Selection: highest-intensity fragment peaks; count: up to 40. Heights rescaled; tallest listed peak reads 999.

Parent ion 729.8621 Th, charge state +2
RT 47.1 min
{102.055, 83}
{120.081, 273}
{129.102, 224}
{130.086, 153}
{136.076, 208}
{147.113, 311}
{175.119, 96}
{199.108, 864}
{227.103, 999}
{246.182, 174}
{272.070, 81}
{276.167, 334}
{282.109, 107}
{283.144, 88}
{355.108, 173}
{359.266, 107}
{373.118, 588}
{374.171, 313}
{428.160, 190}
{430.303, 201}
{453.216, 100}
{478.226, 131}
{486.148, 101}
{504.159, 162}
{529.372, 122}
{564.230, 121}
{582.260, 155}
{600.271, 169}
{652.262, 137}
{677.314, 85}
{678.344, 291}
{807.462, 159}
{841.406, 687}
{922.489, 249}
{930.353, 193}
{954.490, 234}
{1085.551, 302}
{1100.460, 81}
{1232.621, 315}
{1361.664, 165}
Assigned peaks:
y1	147.113
y2	246.182
y3	359.266
y4	430.303
y5	529.372
y7	807.462
y8	922.489
y9	1085.551
y10	1232.621
y11	1361.664
b2	227.103
b3	374.171
b5	652.262
b7	930.353
b9	1100.460
y1-H2O	129.102
y1-NH3	130.086
a2	199.108
Imm-E	102.055
Imm-F	120.081
Imm-Y	136.076
Proposed sequence: PEFYDYDVALVK (very strong)
PTMs: none
Molecular formula: C70H99N13O21
Mass error: +1.2 ppm
Share of listed intensity explained: 59%
Backbone bonds with an ion: 10 of 11
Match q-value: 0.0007
Neutral mass: 1457.710 Da
Cleavage: one end was not made by the enzyme

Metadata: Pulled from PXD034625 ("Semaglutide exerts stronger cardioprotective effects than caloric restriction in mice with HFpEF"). Material from Mus musculus was analysed. Sample details: material: blood plasma. Digestion enzyme: trypsin. Peptides were fragmented with HCD.